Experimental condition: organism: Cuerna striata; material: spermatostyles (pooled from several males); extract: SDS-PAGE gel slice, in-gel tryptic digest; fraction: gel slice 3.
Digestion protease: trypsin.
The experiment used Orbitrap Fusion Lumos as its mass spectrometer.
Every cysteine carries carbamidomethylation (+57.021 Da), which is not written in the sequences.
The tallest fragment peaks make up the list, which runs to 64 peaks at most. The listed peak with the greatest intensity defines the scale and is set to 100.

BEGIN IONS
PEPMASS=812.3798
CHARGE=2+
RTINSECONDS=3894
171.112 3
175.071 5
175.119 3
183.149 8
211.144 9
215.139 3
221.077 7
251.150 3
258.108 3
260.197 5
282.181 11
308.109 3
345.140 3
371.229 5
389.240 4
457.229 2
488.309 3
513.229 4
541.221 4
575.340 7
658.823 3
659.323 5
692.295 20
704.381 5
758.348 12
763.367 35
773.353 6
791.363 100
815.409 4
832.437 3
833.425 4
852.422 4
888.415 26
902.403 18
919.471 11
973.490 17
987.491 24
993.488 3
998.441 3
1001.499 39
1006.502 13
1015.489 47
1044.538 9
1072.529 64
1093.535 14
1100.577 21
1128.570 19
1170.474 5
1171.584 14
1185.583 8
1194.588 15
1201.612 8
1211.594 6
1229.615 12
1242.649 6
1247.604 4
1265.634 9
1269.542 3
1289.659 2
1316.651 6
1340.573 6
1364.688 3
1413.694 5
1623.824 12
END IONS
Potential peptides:
#1 YPRPEDSGLLTSSSD [99%]
Molecular formula: C68H106N18O28
Intensity explained: 23%
Bonds covered: 7 of 14
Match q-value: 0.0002
Precursor neutral mass: 1622.745 Da
Peak identities: 221.077 is y2, 308.109 is y3, 758.348 is b6, 902.403 is b8, 1015.489 is b9, 1128.570 is b10, 1229.615 is b11, 1316.651 is b12, 658.823 is b12²⁺, 987.491 is a9, 1100.577 is a10